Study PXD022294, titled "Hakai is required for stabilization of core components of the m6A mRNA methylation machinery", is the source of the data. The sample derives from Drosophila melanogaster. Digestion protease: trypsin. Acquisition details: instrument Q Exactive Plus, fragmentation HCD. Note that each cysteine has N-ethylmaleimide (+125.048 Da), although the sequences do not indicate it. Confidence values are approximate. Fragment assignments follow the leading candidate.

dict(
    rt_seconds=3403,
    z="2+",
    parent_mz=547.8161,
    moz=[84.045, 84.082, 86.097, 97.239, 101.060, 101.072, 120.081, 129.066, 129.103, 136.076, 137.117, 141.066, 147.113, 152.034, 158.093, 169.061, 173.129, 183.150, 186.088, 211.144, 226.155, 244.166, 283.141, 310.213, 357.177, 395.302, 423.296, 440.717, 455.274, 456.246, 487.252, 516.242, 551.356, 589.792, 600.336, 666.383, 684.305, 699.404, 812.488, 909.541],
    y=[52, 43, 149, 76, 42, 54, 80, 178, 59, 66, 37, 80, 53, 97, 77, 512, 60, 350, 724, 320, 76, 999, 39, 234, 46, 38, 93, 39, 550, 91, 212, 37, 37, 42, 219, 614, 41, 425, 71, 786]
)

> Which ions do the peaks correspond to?
| m/z | ion |
|---|---|
| 147.11 | y1 |
| 244.17 | y2 |
| 487.25 | y5 |
| 600.34 | y6 |
| 699.40 | y7 |
| 812.49 | y8 |
| 909.54 | y9 |
| 455.27 | y9²⁺ |
| 186.09 | b2 |
| 283.14 | b3 |
| 129.10 | y1-H2O |
| 226.16 | y2-H2O |
| 169.06 | b2-NH3 |
| 158.09 | a2 |
| 129.07 | internal GA |
| 183.15 | internal PI-CO |
| 211.14 | internal PI |
| 310.21 | internal PIV |
| 357.18 | internal LGAD |
| 423.30 | internal PIVL |
| 551.36 | internal PIVLGA |
| 84.05 | Q-NH3 immonium |
| 84.08 | K-NH3 immonium |
| 86.10 | L/I immonium |
| 101.07 | Q immonium |

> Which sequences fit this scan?
GQPIVLGADPK
Chance of being right: 99%
Lower-ranked matches: nothing close

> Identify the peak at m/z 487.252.
Peak m/z 487.252 -> y5: the last 5 residues (GADPK), charge 1+.

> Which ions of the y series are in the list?
y1, y2, y5, y6, y7, y8 and y9.